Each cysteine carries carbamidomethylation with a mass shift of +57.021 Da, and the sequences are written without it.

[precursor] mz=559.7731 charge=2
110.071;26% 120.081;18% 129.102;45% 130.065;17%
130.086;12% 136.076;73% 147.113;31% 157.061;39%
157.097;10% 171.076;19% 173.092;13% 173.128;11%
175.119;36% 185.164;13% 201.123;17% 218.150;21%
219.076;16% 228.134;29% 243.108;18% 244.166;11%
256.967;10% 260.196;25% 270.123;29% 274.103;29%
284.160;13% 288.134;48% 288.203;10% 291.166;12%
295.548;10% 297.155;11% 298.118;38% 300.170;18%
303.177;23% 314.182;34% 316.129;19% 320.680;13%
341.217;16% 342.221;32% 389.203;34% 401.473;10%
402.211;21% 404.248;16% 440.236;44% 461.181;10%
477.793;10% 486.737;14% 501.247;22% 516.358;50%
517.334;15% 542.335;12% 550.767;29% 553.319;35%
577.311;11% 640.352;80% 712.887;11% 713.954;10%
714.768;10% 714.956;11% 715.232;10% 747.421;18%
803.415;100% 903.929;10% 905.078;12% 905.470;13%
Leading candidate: EWYSLHQR
Estimated confidence: very high
Modifications: none
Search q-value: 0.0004
Organism: Phaffia rhodozyma
Peak assignments:
110.07  imm(H)
136.08  imm(Y)
173.13  internal-SL-CO
175.12  y1
201.12  internal-SL
288.13  a2
298.12  b2-H2O
303.18  y2
316.13  b2
320.68  y5++
402.21  y6++
440.24  y3
461.18  b3-H2O
486.74  y7-NH3++
501.25  internal-YSLH
550.77  precursor-H2O++
553.32  y4
640.35  y5
803.42  y6

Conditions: The biological material was derived from Phaffia rhodozyma. Sample conditions: strain: CBS 6938; genotype: wild type; material: cells; time: 12 h culture; extract: K-ε-GG ubiquitin remnant peptide enrichment. The proteins were cleaved with trypsin. MS instrument: Q Exactive HF-X | fragmentation: HCD.